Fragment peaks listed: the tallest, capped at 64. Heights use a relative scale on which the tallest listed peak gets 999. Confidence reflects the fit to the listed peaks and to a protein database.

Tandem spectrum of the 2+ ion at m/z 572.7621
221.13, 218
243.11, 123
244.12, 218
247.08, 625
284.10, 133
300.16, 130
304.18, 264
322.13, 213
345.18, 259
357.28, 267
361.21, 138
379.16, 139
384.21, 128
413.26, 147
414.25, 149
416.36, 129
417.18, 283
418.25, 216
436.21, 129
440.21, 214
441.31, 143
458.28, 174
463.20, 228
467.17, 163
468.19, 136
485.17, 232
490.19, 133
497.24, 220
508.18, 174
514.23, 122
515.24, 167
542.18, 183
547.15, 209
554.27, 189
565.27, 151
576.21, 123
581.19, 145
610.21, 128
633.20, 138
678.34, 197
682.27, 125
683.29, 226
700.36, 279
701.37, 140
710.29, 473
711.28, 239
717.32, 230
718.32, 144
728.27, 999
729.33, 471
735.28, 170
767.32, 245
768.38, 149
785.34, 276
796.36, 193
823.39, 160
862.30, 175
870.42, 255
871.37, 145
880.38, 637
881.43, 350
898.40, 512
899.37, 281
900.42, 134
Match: YGYTGGEIGLD, very high, 99%
Elemental formula: C51H73N11O19 | Calculated monoisotopic mass: 1143.5084 Da | Precursor mass error: +1.1 ppm | Intensity explained: 44% | Bond coverage: 7 of 10 | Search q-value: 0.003 | Termini: one end was not made by the enzyme
Fragment assignments:
221.13, 218 b2+
243.11, 123 none
244.12, 218 none
247.08, 625 y2+
284.10, 133 none
300.16, 130 none
304.18, 264 y3+
322.13, 213 none
345.18, 259 none
357.28, 267 none
361.21, 138 none
379.16, 139 none
384.21, 128 b3+
413.26, 147 none
414.25, 149 none
416.36, 129 none
417.18, 283 y4+
418.25, 216 none
436.21, 129 none
440.21, 214 none
441.31, 143 none
458.28, 174 none
463.20, 228 none
467.17, 163 b4-H2O+
468.19, 136 none
485.17, 232 b4+
490.19, 133 none
497.24, 220 none
508.18, 174 none
514.23, 122 none
515.24, 167 none
542.18, 183 b5+
547.15, 209 none
554.27, 189 none
565.27, 151 none
576.21, 123 none
581.19, 145 b6-H2O+
610.21, 128 none
633.20, 138 none
678.34, 197 none
682.27, 125 none
683.29, 226 none
700.36, 279 none
701.37, 140 none
710.29, 473 b7-H2O+
711.28, 239 b7-H2O+ iso1
717.32, 230 none
718.32, 144 none
728.27, 999 b7+
729.33, 471 b7+ iso1
735.28, 170 none
767.32, 245 none
768.38, 149 none
785.34, 276 none
796.36, 193 none
823.39, 160 b8-H2O+
862.30, 175 none
870.42, 255 none
871.37, 145 none
880.38, 637 b9-H2O+
881.43, 350 b9-H2O+ iso1
898.40, 512 b9+
899.37, 281 b9+ iso1
900.42, 134 none

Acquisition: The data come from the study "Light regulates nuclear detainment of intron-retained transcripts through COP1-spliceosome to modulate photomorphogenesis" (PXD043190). Sample organism: Arabidopsis thaliana. Conditions of this sample: genotype: DCS5 overexpression (YFP tag); treatment: immunoprecipitation bait DCS5 (YFP tag). For digestion, trypsin was used. Instrument = Orbitrap Fusion; fragmentation = HCD. Fragment masses are of low resolution, good to about 0.5 m/z.